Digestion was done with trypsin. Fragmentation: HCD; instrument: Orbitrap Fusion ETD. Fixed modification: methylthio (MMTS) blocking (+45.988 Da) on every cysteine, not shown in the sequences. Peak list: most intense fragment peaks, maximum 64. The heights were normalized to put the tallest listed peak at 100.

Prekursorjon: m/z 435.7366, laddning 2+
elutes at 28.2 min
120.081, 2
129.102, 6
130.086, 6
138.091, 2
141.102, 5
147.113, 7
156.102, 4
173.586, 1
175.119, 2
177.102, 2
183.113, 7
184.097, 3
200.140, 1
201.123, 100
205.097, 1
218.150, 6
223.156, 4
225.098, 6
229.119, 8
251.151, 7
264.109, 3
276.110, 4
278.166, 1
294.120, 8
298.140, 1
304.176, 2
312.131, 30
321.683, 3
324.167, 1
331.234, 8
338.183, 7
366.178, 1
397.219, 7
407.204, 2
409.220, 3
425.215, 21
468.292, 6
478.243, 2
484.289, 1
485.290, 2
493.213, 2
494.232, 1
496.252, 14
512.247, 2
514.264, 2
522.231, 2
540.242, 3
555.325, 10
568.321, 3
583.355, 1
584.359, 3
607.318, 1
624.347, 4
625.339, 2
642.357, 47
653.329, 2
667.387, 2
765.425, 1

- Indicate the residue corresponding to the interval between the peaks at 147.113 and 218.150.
  That is a gap of 71.037, so it matches alanine (A) (residue mass 71.037).

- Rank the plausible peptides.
  DLSSHLAK
Assignment confidence: confident
Close rivals: none

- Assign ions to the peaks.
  {"147.11": "y1", "218.15": "y2", "331.23": "y3", "468.29": "y4", "555.33": "y5", "278.17": "y5^2", "642.36": "y6", "321.68": "y6^2", "229.12": "b2", "540.24": "b5", "653.33": "b6", "129.10": "y1-H2O", "130.09": "y1-NH3", "200.14": "y2-H2O", "624.35": "y6-H2O", "298.14": "b3-H2O", "522.23": "b5-H2O", "201.12": "a2", "512.25": "a5", "223.16": "HL-CO internal", "225.10": "SH internal", "251.15": "HL internal", "294.12": "SSH-H2O internal", "312.13": "SSH internal", "338.18": "SHL internal", "409.22": "SHLA internal", "425.22": "LSSH internal"}